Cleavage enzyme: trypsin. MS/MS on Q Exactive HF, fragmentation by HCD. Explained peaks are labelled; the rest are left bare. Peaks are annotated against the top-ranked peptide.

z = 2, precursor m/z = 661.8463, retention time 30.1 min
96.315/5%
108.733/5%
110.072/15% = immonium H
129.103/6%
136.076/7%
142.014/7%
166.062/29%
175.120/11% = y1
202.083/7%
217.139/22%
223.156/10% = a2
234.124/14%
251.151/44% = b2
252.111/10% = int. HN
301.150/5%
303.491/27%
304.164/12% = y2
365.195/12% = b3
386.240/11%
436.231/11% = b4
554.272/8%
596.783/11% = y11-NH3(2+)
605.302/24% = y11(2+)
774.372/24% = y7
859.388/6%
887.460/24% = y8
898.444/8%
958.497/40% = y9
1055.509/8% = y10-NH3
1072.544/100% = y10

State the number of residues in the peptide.
12 residues.

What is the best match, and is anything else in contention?
IHNALNGVAEER, very high, 99%